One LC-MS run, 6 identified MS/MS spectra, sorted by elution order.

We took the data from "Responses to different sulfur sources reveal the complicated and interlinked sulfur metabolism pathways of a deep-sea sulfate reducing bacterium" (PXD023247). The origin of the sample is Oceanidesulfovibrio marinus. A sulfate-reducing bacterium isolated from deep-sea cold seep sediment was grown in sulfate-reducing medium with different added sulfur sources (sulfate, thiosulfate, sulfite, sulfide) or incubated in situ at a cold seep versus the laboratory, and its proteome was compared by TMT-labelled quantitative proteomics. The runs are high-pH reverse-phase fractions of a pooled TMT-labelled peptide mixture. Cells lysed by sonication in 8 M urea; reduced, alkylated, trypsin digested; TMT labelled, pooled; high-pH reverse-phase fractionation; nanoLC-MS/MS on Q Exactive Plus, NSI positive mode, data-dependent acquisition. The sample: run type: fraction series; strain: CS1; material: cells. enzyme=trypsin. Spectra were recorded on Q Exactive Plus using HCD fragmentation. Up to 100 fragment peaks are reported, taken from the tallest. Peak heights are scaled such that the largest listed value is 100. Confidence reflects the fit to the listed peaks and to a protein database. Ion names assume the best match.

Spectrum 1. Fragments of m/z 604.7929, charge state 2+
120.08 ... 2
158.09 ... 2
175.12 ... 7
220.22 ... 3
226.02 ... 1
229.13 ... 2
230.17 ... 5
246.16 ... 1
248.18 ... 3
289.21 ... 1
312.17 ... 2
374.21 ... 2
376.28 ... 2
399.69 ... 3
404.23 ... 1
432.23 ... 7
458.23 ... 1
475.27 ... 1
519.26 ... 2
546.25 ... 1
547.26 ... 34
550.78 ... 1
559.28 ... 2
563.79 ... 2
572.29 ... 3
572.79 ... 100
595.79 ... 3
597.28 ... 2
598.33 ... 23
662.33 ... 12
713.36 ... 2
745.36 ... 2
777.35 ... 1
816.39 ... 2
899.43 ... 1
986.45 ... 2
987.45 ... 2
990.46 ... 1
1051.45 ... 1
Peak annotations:
  158.09 y1-NH3+
  175.12 y1+
  229.13 y2-NH3+
  230.17 cleaved tag
  246.16 y2+
  289.21 a1+
  404.23 a2+
  432.23 b2+
  519.26 a3+
  547.26 b3+
  572.79 p-CH4SO++
  595.79 p-H2O++
  598.33 y6-CH4SO+
  662.33 y6+
  713.36 y7-CH4SO+
  745.36 b5+
  777.35 y7+
  816.39 b6+
  899.43 b7-CH4SO+
Top candidate: (tmt)-SDDPTAM(ox)AR 99%
Calculated monoisotopic mass: 1207.5706 Da
Bonds covered: 6 of 8
Protein: 1-(5-phosphoribosyl)-5-[(5-phosphoribosylamino)methylideneamino] imidazole-4-carboxamide isomerase (hisA, A0A6P1ZFK2)
Neutral mass: 1207.571 Da
Cleavage: one end was not made by the enzyme

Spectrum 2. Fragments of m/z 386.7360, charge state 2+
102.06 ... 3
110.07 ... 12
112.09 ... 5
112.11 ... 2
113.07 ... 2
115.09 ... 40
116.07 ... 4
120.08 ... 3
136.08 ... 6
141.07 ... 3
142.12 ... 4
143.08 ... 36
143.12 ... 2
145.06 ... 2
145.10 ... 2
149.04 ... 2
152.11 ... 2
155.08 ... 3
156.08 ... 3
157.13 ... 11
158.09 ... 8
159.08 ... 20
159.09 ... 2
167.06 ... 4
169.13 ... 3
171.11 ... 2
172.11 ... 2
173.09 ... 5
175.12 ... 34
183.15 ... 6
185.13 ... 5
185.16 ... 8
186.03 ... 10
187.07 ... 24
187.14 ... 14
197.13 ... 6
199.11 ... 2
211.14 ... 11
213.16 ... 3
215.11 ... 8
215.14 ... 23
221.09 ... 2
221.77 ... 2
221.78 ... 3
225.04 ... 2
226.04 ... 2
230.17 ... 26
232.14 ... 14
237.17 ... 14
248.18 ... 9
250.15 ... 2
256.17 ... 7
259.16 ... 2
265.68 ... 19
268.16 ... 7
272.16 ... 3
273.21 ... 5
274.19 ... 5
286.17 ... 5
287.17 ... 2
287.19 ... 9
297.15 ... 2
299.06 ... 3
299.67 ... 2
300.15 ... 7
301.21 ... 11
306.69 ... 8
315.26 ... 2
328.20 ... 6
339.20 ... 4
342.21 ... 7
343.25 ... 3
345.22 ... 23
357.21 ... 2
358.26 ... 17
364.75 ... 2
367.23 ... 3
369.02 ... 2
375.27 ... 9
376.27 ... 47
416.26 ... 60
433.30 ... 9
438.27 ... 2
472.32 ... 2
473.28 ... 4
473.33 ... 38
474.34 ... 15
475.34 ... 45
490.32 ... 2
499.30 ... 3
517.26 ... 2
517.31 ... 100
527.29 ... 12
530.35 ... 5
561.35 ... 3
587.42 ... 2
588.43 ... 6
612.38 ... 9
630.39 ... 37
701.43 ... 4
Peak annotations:
  112.09 imm(R-NH3)
  115.09 a2+
  143.08 b2+
  143.12 int. IG-CO
  145.10 int. TA-CO
  155.08 int. TA-H2O
  157.13 int. AL-CO
  158.09 y1-NH3+
  171.11 int. IG
  173.09 int. TA
  175.12 y1+
  185.13 int. AL
  187.14 int. LT-CO
  197.13 int. LT-H2O
  215.11 y2-NH3+
  215.14 int. LT
  232.14 y2+
  250.15 y5-H2O++
  256.17 b3+
  259.16 y5++
  268.16 int. ALT-H2O
  286.17 int. ALT
  306.69 y6-H2O++
  328.20 y3-NH3+
  339.20 b4-H2O+
  342.21 y7-H2O++
  345.22 y3+
  357.21 b4+
  416.26 y4+
  499.30 y5-H2O+
  517.31 y5+
  612.38 y6-H2O+
  630.39 y6+
  701.43 y7+
Top candidate: AALTAIGR 90%
Calculated monoisotopic mass: 771.4603 Da
Bonds covered: 7 of 7
Protein: Fumarate reductase iron-sulfur subunit (DQK91_19495, A0A6P1ZFC1)
Neutral mass: 771.457 Da

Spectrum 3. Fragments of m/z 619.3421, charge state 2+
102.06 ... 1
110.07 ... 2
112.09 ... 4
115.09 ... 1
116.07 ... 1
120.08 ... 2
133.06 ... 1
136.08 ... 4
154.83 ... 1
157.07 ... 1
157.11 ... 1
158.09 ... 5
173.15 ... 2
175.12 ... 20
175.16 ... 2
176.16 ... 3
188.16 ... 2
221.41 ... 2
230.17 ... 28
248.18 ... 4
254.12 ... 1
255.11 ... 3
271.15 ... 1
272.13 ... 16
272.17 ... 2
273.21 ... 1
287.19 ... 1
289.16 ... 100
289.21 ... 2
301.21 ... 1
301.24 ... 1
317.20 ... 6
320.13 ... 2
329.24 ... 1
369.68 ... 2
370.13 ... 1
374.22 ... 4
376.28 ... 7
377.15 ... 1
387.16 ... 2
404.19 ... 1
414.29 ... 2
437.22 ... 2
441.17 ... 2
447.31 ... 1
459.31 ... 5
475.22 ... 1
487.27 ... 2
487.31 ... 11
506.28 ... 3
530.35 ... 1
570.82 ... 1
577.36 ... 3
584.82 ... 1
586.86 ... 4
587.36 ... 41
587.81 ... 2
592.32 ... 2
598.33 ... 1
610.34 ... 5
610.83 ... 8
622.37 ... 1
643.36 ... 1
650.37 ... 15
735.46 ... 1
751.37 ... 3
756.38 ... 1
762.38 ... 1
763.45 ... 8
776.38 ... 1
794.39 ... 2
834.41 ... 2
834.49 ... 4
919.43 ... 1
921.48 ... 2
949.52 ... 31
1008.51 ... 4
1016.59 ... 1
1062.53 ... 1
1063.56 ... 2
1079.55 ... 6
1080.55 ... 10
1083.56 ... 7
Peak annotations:
  112.09 imm(R-NH3)
  136.08 imm(Y)
  157.11 y1-H2O+
  158.09 y1-NH3+
  175.12 y1+
  230.17 cleaved tag
  271.15 y2-H2O+
  272.13 y2-NH3+
  289.16 y2+
  289.21 a1+
  317.20 b1+
  374.22 b2+
  387.16 y3-NH3+
  404.19 y3+
  459.31 a3+
  475.22 y4+
  487.31 b3+
  610.34 p-H2O++
  610.83 p-NH3++
  622.37 a4+
  650.37 b4+
  735.46 a5+
  751.37 y6+
  763.45 b5+
  834.49 b6+
  921.48 y8+
  949.52 b7+
  1063.56 b8+
Top candidate: (tmt)-SGIYIADNR 99%
Calculated monoisotopic mass: 1236.6665 Da
Bonds covered: 8 of 8
Protein: protein-glutamate O-methyltransferase (DQK91_12875, A0A6P1ZFV8)
Neutral mass: 1236.670 Da
Cleavage: one end was not made by the enzyme

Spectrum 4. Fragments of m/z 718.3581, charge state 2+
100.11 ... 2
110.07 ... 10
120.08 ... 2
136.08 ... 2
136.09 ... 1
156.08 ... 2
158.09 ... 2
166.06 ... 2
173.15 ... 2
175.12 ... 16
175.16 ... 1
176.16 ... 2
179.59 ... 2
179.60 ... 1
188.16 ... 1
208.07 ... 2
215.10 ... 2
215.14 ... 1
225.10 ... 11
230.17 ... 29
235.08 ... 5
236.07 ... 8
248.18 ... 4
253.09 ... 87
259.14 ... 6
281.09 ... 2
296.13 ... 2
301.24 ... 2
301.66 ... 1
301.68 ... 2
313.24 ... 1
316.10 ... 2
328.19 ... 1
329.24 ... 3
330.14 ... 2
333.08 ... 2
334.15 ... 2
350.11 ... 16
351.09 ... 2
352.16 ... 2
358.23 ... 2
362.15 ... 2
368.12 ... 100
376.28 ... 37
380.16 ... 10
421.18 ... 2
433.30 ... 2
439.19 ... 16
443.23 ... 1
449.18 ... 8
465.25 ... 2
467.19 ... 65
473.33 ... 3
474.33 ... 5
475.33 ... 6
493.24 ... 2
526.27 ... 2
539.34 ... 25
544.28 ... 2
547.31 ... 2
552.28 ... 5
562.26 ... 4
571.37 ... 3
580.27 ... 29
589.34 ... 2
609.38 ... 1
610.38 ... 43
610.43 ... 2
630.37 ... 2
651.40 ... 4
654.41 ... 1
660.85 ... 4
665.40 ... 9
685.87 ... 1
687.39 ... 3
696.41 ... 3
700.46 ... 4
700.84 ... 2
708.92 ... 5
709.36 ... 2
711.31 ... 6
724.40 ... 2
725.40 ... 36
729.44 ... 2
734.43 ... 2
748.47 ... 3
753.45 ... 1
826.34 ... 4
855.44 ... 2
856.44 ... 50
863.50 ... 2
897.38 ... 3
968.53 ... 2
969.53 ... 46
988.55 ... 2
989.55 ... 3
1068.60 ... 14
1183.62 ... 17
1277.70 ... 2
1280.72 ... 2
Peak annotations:
  110.07 imm(H)
  136.08 imm(Y)
  215.10 int. DV
  225.10 a2+
  230.17 cleaved tag
  235.08 b2-H2O+
  253.09 b2+
  328.19 int. DVL
  350.11 b3-H2O+
  352.16 int. HDV
  368.12 b3+
  376.28 y1+
  439.19 a4+
  449.18 b4-H2O+
  465.25 int. HDVL
  467.19 b4+
  539.34 y2+
  552.28 a5+
  562.26 b5-H2O+
  580.27 b5+
  610.38 y3+
  660.85 y9++
  709.36 p-H2O++
  711.31 b6+
  725.40 y4+
  826.34 b7+
  856.44 y5+
  897.38 b8+
  969.53 y6+
  1068.60 y7+
  1183.62 y8+
Top candidate: DHDVLMDAYK(tmt) 99%
Calculated monoisotopic mass: 1434.7016 Da
Bonds covered: 9 of 9
Neutral mass: 1434.702 Da

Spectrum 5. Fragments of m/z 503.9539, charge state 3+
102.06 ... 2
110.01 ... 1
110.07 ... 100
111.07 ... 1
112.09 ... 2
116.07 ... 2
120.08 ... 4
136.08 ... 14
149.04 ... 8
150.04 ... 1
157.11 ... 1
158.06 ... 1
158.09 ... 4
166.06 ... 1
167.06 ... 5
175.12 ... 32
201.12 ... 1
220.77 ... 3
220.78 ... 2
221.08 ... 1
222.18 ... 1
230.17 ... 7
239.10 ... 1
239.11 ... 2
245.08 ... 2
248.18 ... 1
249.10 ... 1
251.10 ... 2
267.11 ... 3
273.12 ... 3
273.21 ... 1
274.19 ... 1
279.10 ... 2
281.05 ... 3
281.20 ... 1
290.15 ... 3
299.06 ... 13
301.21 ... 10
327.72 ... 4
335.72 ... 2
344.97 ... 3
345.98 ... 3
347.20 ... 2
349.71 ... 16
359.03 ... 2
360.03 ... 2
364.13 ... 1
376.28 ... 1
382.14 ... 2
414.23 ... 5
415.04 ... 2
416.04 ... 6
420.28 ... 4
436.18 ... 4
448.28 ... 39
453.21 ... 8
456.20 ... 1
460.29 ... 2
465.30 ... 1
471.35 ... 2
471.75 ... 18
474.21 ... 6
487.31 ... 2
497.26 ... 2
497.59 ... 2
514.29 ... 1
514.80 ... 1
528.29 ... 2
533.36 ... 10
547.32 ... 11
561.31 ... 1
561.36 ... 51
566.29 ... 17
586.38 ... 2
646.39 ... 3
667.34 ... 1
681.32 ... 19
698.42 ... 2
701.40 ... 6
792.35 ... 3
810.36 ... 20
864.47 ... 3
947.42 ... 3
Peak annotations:
  112.09 imm(R-NH3)
  136.08 imm(Y)
  157.11 y1-H2O+
  158.09 y1-NH3+
  175.12 y1+
  230.17 cleaved tag
  347.20 y3+
  460.29 y4+
  471.35 b2+
  547.32 y5+
  586.38 b3+
  646.39 y6+
  701.40 b4+
  864.47 b5+
Top candidate: K(tmt)LDDYVSLATR 90%
Calculated monoisotopic mass: 1508.8401 Da
Bonds covered: 8 of 10
Protein: Phosphoenolpyruvate synthase (DQK91_06945, A0A6P1ZK04)
Neutral mass: 1508.840 Da

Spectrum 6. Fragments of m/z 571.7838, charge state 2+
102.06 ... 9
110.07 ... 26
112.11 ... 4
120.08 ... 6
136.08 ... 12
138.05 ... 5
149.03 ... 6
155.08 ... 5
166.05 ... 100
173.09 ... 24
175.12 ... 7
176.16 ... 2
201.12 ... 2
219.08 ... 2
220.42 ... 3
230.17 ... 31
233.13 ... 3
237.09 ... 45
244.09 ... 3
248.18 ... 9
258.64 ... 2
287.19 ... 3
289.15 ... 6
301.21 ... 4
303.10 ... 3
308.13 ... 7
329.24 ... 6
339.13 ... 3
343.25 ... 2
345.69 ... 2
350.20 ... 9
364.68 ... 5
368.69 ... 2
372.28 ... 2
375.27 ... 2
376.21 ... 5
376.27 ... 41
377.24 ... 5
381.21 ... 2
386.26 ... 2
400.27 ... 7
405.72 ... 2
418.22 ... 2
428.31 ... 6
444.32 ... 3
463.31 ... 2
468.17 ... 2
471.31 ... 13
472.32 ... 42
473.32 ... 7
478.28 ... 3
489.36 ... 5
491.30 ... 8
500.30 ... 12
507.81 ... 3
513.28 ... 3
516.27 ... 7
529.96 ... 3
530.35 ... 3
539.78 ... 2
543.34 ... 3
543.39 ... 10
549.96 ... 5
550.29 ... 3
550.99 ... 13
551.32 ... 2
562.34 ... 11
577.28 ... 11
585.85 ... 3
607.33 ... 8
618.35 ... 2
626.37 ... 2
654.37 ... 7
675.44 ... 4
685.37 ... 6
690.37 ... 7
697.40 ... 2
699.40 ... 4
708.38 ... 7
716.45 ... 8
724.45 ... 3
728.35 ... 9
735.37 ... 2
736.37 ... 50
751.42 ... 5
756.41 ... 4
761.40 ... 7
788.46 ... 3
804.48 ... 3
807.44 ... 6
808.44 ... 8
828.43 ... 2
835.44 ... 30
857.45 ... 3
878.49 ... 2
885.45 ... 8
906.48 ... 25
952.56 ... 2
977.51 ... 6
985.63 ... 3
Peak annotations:
  102.06 imm(E)
  120.08 imm(F)
  166.05 y1+
  173.09 y2-CH4SO+
  219.08 y2-H2O+
  230.17 cleaved tag
  237.09 y2+
  308.13 y3+
  377.24 b1+
  478.28 b2+
  539.78 p-CH4SO++
  607.33 b3+
  708.38 a4+
  736.37 b4+
  807.44 a5+
  835.44 b5+
  878.49 a6+
  906.48 b6+
  977.51 b7+
Top candidate: (tmt)-FTEEVAAM(ox) 99%
Calculated monoisotopic mass: 1141.5528 Da
Bonds covered: 7 of 7
Neutral mass: 1141.553 Da
Cleavage: one end was not made by the enzyme